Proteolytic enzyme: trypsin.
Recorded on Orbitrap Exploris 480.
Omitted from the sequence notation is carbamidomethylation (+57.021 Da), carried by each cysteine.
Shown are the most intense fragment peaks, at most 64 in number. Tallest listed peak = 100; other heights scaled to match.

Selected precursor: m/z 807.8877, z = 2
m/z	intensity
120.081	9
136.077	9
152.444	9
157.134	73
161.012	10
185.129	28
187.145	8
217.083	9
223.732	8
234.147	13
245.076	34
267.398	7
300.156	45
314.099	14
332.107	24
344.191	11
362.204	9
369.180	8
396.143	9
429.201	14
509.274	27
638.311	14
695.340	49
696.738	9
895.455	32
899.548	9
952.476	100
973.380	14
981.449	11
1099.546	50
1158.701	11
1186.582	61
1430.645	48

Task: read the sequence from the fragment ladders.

The precursor, m/z 807.8877 with charge state 2+, has neutral mass 1613.761 Da.

For the y series, read from the C-terminus and start from water plus a proton (19.018):
y2 234.147: +215.129 = possibly K + S
y3 362.204: +128.057 = Q
y4 509.274: +147.070 = F
y5 638.311: +129.037 = E
y6 695.340: +57.029 = G
y8 895.455: +200.115 = possibly L/I + S, or T + V
y9 952.476: +57.021 = G
y10 1099.546: +147.070 = F
y11 1186.582: +87.036 = S
y13 1430.645: +244.063 = possibly D + E
Taking the last y ion from MH+ leaves 184.12 = possibly A + L/I

From the N-terminus, the b series, with one proton (1.007) as its origin:
b2 185.129: +184.122 = possibly A + L/I
b3 300.156: +115.027 = D
b4 429.201: +129.045 = E

Partial sequence: <gap 184.122>DESFG<gap 200.115>GEFQ<gap 215.129>.

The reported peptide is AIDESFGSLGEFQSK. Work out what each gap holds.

184.122: AI, 184.121 by calculation
200.115: SL, 200.116 by calculation
215.129: SK, 215.127 by calculation
Whole peptide: calculated 1613.757 Da, measured 1613.761.

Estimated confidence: 99%
Fragment assignments: Imm-F 120.08, a(2) 157.13, b(2) 185.13, int. ES 217.08, y(2) 234.15, int. DE 245.08, b(3) 300.16, int. DES-H2O 314.10, int. DES 332.11, y(3)-H2O 344.19, y(3) 362.20, b(4) 429.20, y(4) 509.27, y(5) 638.31, y(6) 695.34, y(8) 895.46, y(9) 952.48, y(10) 1099.55, y(11) 1186.58, y(13) 1430.65